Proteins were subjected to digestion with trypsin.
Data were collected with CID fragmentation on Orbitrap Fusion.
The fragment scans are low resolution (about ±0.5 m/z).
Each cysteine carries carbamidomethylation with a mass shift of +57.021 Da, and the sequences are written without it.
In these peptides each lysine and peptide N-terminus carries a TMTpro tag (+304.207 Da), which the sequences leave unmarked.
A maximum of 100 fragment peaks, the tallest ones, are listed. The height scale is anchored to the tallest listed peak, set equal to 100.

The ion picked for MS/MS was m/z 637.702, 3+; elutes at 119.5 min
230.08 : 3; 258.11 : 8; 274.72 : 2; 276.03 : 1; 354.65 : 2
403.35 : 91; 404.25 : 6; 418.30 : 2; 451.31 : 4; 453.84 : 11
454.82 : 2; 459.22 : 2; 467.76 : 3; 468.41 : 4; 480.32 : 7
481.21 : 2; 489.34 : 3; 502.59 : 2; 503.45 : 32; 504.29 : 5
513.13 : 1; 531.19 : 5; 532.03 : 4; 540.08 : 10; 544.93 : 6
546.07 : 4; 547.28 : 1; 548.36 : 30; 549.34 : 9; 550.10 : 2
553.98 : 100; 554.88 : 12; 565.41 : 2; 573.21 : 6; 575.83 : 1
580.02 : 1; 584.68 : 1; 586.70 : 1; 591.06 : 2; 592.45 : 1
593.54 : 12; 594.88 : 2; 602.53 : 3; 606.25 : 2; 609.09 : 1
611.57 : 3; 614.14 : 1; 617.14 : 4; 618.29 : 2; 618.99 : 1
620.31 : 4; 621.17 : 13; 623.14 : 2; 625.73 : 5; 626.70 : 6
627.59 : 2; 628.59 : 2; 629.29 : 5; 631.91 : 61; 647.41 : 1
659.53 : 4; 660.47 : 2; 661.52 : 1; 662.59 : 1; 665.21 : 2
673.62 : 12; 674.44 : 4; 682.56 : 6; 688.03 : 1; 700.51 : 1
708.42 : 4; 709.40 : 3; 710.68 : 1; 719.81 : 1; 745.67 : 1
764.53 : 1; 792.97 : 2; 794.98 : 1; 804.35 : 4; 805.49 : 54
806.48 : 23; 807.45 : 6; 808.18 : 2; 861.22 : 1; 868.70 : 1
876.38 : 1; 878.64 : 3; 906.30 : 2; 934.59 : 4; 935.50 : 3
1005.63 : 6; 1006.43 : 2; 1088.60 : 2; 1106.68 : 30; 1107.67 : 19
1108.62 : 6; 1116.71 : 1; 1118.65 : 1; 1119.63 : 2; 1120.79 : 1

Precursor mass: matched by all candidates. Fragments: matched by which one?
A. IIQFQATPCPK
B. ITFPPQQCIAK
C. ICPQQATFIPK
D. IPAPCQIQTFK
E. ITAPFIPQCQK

Candidate A. Count the b and y ions that match: 17 for A, 5 for B, 10 for C, 3 for D and 3 for E.

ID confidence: 0.99
Annotated peaks:
| m/z | ion |
|---|---|
| 403.35 | y4 2+ |
| 418.30 | b1 |
| 451.31 | y1 |
| 453.84 | y5 2+ |
| 467.76 | b5 2+ |
| 489.34 | y6 2+ |
| 503.45 | a2 or b6 2+ |
| 548.36 | y2 |
| 549.34 | y2 13C |
| 553.98 | b7 2+ |
| 593.54 | b8-H2O 2+ |
| 602.53 | b8 2+ |
| 631.91 | precursor-H2O 3+ |
| 659.53 | b3 |
| 660.47 | b3 13C |
| 673.62 | b9-H2O 2+ |
| 708.42 | y3 |
| 805.49 | y4 |
| 934.59 | b5 |
| 1005.63 | b6 |
| 1106.68 | b7 |
| 1107.67 | b7 13C |